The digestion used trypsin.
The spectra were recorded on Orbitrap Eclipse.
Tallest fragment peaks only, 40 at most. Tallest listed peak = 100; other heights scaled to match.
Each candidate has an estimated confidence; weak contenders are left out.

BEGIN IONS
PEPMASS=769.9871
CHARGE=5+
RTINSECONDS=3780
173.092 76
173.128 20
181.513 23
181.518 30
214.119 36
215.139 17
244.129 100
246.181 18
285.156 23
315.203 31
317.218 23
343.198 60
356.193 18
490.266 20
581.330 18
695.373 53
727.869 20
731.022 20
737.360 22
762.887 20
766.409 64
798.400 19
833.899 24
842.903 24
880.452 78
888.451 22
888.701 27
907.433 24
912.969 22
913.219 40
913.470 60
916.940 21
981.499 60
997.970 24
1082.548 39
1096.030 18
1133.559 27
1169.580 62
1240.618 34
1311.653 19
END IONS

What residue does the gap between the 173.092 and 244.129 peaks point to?
The gap equals 71.037 and corresponds to alanine (A), which has a residue mass of 71.037.

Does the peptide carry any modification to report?
Yes, it carries carbamidomethylation on C8.

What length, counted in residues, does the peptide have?
A total of 37 residues.

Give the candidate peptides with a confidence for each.
TAAVFSAC[+57.0215]YLGADKQTFYLTLAAAAASTTNANTYAVK
Assignment confidence: very high
Runners-up: -

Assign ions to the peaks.
ion	m/z
b2	173.092
internal AAA	214.119
internal LT	215.139
b3	244.129
y2	246.181
internal AAAA	285.156
a4	315.203
y3	317.218
b4	343.198
b5	490.266
y5	581.330
y6	695.373
y16^2	762.887
y7	766.409
b16-H2O^2	833.899
b16^2	842.903
y8	880.452
b17-H2O^2	907.433
y9	981.499
b18^2	997.970
y10	1082.548
b20-H2O^2	1096.030
y11	1169.580
y12	1240.618
y13	1311.653